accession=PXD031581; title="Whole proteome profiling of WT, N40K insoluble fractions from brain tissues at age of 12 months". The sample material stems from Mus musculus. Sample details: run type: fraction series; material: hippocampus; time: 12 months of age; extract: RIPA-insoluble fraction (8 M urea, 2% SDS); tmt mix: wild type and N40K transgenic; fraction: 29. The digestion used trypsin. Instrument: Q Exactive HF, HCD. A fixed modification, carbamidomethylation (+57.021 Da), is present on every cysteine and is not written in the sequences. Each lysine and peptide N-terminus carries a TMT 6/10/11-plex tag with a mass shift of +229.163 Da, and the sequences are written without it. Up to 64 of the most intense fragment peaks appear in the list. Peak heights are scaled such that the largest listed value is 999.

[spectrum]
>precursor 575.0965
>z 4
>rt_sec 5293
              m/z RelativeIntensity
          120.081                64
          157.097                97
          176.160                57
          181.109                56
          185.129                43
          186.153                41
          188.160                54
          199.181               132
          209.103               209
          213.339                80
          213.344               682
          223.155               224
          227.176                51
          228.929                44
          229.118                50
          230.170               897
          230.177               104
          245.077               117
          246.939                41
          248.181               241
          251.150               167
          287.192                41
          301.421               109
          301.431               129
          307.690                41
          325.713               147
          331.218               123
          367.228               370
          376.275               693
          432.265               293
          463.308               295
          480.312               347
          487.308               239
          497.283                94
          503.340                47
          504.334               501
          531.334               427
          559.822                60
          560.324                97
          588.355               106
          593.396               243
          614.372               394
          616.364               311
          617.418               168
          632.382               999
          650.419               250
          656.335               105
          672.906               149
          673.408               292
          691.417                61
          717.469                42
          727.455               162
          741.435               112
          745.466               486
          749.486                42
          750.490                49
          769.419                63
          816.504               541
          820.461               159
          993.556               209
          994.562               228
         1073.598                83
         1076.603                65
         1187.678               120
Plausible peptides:
1. TTVTLAHLLAAREDLSK, 0.99
Modifications: only the fixed ones
Molecular formula: C96[13C]8H179N25[15N]2O30
Calculated mass: 2296.3520 Da
Precursor mass error: +2.1 ppm
Share of listed intensity explained: 59%
Cleavages seen: 13 of 16
Species: Mus musculus
Peak assignments: 181.11 [internal AH-CO]; 185.13 [internal LA]; 199.18 [internal LL-CO]; 209.10 [internal AH]; 223.16 [y2-H2O(2+)]; 227.18 [internal LL]; 229.12 [internal DL]; 230.17 [cleaved tag]; 245.08 [internal ED]; 251.15 [internal HL]; 331.22 [b1]; 376.28 [y1]; 432.27 [b2]; 463.31 [y2]; 503.34 [a3]; 531.33 [b3]; 559.82 [y8(2+)]; 614.37 [b4-H2O]; 616.36 [y9(2+)]; 632.38 [b4]; 672.91 [y10(2+)]; 673.41 [y4-H2O]; 691.42 [y4]; 717.47 [a5]; 727.46 [b5-H2O]; 741.44 [y11(2+)]; 745.47 [b5]; 816.50 [b6]; 820.46 [y5]